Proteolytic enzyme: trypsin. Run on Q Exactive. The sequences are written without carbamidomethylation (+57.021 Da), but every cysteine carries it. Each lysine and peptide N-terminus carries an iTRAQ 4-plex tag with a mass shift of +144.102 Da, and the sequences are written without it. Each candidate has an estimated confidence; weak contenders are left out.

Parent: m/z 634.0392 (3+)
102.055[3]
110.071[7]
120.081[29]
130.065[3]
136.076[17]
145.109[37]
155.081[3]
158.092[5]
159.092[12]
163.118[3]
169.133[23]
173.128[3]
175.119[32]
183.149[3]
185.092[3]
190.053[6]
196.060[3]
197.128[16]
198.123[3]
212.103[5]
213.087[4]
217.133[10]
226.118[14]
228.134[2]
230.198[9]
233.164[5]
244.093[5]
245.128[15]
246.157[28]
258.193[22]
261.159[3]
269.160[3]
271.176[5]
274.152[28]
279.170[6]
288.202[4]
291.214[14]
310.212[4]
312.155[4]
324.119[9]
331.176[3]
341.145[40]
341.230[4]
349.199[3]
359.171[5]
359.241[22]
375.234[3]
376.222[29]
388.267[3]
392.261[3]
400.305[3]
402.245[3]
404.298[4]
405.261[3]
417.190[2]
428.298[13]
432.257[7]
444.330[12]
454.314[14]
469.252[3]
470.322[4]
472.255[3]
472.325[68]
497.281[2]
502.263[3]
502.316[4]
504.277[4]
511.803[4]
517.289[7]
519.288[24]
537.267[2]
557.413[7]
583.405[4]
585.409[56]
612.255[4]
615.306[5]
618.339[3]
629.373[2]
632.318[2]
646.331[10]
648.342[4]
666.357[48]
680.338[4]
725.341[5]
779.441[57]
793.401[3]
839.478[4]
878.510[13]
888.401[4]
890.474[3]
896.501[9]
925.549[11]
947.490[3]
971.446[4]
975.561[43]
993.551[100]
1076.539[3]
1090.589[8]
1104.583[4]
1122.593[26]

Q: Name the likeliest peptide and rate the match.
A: ITIIPQDPVLFSGSLR - very high

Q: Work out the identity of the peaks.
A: 472.325 (b3), 779.441 (y7), 585.409 (b4), 666.357 (y6), 975.561 (y9), 341.145 (PQD internal), 145.109 (whole tag), 175.119 (y1), 120.081 (imm. F), 519.288 (y5), 169.133 (PV-CO internal), 258.193 (b1), 359.241 (b2), 197.128 (PV internal), 454.314 (b3-H2O), 226.118 (PQ internal), 878.510 (y8), 444.330 (a3), 925.549 (b7), 230.198 (a1), 1090.589 (y10), 432.257 (y4), 557.413 (a4), 233.164 (LF-CO internal), 158.092 (y1-NH3), 271.176 (y2-NH3), 244.093 (QD internal), 310.212 (PVL internal), 648.342 (y6-H2O), 288.202 (y2), 213.087 (DP internal), 341.230 (b2-H2O), 312.155 (DPV internal), 198.123 (PQ-CO internal), 185.092 (DP-CO internal), 502.263 (y5-NH3), 261.159 (LF internal), 375.234 (y3), 537.267 (PQDPV internal)

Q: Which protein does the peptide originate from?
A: Multidrug resistance-associated protein 1 (Abcc1, O35379), residues 1367 to 1382.

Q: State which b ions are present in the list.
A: b1, b2, b3, b4 and b7.